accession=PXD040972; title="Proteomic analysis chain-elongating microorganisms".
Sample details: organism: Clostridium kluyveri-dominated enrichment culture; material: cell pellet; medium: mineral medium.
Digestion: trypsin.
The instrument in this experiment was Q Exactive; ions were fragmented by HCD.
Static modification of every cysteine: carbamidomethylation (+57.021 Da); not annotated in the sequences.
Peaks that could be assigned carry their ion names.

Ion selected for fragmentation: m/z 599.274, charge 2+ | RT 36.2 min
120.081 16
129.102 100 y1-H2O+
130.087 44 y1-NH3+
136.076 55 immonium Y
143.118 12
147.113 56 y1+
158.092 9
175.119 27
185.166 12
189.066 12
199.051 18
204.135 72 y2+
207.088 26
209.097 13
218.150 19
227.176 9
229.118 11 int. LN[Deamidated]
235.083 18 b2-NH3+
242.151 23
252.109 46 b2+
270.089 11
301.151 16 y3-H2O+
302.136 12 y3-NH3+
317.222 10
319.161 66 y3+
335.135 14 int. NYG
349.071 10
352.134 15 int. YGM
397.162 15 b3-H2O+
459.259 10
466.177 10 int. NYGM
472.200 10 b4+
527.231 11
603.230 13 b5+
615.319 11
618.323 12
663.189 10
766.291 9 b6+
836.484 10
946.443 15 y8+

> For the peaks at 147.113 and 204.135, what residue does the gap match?
A residue mass of 57.021, that of glycine (G), matches the observed gap of 57.022.

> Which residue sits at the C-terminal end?
K, lysine.

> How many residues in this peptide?
The peptide has 10 residues.

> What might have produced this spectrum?
HNYGMYLN[Deamidated]GK, confident